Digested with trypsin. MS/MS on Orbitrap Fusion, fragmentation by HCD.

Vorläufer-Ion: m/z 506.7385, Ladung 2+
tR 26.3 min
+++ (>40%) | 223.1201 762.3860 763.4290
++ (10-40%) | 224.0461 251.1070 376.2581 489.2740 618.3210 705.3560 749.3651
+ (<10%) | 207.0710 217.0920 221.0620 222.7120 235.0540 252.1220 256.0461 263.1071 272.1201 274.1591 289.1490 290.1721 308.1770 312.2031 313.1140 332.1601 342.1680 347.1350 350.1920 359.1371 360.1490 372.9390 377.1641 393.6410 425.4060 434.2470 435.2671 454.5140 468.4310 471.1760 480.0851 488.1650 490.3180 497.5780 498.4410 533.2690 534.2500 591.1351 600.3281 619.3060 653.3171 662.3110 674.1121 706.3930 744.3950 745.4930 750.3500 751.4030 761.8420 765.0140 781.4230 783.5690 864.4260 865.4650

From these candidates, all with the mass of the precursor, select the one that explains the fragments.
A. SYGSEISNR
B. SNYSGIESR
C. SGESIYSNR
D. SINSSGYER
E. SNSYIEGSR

A
Compare the matched b and y ions: 5 for A, 0 for B, 0 for C, 0 for D and 0 for E.

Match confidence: 0.99
Peak assignments:
489.2740  y4+
618.3210  y5+
705.3560  y6+
762.3860  y7+
251.1070  b2+
600.3281  y5-H2O+